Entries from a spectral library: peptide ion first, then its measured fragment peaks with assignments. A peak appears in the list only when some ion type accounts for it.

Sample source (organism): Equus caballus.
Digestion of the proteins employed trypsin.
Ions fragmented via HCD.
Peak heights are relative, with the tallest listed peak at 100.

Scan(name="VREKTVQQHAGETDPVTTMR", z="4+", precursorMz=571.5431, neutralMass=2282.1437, peaks={158.093: (5.51, "y1-NH3"), 169.134: (22.44, "internal-PV-CO"), 175.119: (25.56, "y1"), 197.129: (8.66, "internal-PV"), 209.104: (7.35, "internal-HA"), 239.150: (7.39, "b2-NH3"), 289.133: (9.07, "y2-NH3"), 306.159: (6.83, "y2"), 343.688: (2.22, "y6-H2O(2+)"), 352.692: (10.78, "y6(2+)"), 385.219: (2.36, "b3"), 390.180: (2.64, "y3-NH3"), 407.208: (13.89, "y3"), 412.230: (2.21, "b11(3+)"), 455.242: (5.11, "b12(3+)"), 455.576: (5.35, "b12(3+) M+1"), 491.227: (2.53, "y4-NH3"), 508.255: (100.00, "y4"), 513.317: (5.80, "b4"), 527.266: (9.28, "b14(3+)"), 545.294: (6.30, "b9-NH3(2+)"), 553.811: (20.36, "b9(2+)"), 580.818: (4.89, "b10-NH3(2+)"), 589.325: (13.22, "b10(2+)"), 596.348: (2.09, "b5-H2O"), 607.323: (24.41, "y5"), 617.836: (7.35, "b11(2+)"), 673.846: (4.06, "b12-NH3(2+)"), 682.359: (6.51, "b12(2+)"), 682.859: (7.98, "b12(2+) M+1"), 704.375: (38.55, "y6"), 713.435: (2.13, "b6"), 723.876: (6.41, "b13-H2O(2+)"), 732.883: (2.76, "b13(2+)"), 733.378: (4.72, "b13(2+) M+1"), 781.389: (13.61, "b14-H2O(2+)"), 790.397: (44.97, "b14(2+)"), 841.489: (7.39, "b7"), 941.560: (4.16, "a8"), 969.539: (9.03, "b8"), 1106.615: (2.15, "b9")})
Confidence: almost certain, 99%

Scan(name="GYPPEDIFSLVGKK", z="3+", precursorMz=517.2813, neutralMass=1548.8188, peaks={147.113: (23.56, "y1"), 193.097: (100.00, "a2"), 221.092: (6.36, "b2"), 275.210: (3.98, "y2"), 324.156: (4.67, "internal-PPE"), 332.228: (26.54, "y3"), 342.130: (29.47, "internal-PED"), 431.298: (25.66, "y4"), 439.183: (55.32, "internal-PPED"), 455.216: (4.00, "internal-PEDI"), 544.386: (12.72, "y5"), 552.267: (30.81, "internal-PPEDI"), 602.282: (3.83, "internal-PEDIF"), 616.849: (6.52, "y11(2+)"), 631.414: (18.13, "y6"), 665.374: (22.20, "y12(2+)"), 699.339: (5.59, "internal-PPEDIF"), 778.480: (13.48, "y7"), 1006.607: (13.15, "y9")})
Confidence: almost certain, 99%

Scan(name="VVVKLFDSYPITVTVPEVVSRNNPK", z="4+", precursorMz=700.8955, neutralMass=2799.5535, peaks={147.113: (5.77, "y1"), 171.150: (13.37, "a2"), 173.129: (39.87, "internal-TV-CO"), 183.114: (7.67, "internal-TV-H2O"), 183.149: (46.80, "internal-PI-CO"), 197.128: (4.06, "internal-VP"), 199.108: (8.14, "internal-PE-CO"), 199.144: (13.13, "b2"), 201.124: (25.42, "internal-TV"), 211.144: (17.09, "internal-PI"), 215.139: (6.74, "internal-IT"), 226.155: (5.18, "y2-H2O"), 227.103: (12.54, "internal-PE"), 228.170: (5.34, "internal-VK"), 244.166: (11.72, "y2"), 284.161: (25.44, "internal-TVT-H2O"), 294.182: (13.99, "internal-PIT-H2O"), 302.171: (16.63, "internal-TVT"), 312.192: (14.31, "internal-PIT"), 326.172: (7.38, "internal-VPE"), 397.245: (6.47, "internal-VTVP"), 457.265: (4.65, "y8(2+)"), 512.307: (3.95, "internal-PITVT"), 539.393: (3.61, "b5"), 561.799: (5.45, "y10-NH3(2+)"), 570.313: (59.77, "y10(2+)"), 619.847: (8.36, "y11(2+)"), 670.371: (13.98, "y12(2+)"), 715.386: (9.24, "y6"), 719.904: (7.70, "y13(2+)"), 770.430: (23.71, "y14(2+)"), 801.494: (4.42, "b7"), 814.457: (10.15, "y7"), 826.964: (4.43, "y15(2+)"), 870.509: (6.31, "b8-H2O"), 875.502: (6.79, "y16(2+)"), 888.523: (10.74, "b8"), 913.521: (11.46, "y8"), 1033.575: (4.84, "b9-H2O"), 1042.568: (5.93, "y9"), 1051.587: (16.88, "b9"), 1121.613: (4.55, "y10-H2O"), 1122.592: (11.28, "y10-NH3"), 1139.617: (100.00, "y10"), 1238.683: (5.54, "y11"), 1339.735: (10.17, "y12")})
Confidence: almost certain, 99%

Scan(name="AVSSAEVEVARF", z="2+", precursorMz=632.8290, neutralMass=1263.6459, peaks={143.118: (100.00, "a2"), 147.076: (6.08, "internal-SS-CO"), 157.061: (10.41, "internal-SS-H2O"), 159.076: (10.27, "internal-SA"), 171.113: (53.42, "b2"), 175.071: (5.42, "internal-SS"), 201.087: (9.95, "internal-AE"), 228.098: (21.79, "internal-SSA-H2O"), 229.119: (8.76, "internal-EV"), 240.134: (10.85, "b3-H2O"), 246.109: (7.53, "internal-SSA"), 258.145: (10.23, "b3"), 300.154: (8.19, "internal-AEV"), 305.162: (6.16, "y2-NH3"), 322.186: (7.54, "y2"), 327.167: (7.03, "b4-H2O"), 375.150: (9.14, "internal-SSAE"), 393.225: (10.55, "y3"), 429.198: (5.87, "internal-AEVE"), 492.292: (27.98, "y4"), 621.335: (42.72, "y5"), 720.403: (48.95, "y6"), 831.437: (5.86, "y7-H2O"), 849.447: (39.87, "y7"), 920.486: (27.08, "y8"), 1007.515: (28.83, "y9"), 1076.529: (6.85, "y10-H2O"), 1094.546: (89.16, "y10")})
Confidence: almost certain, 99%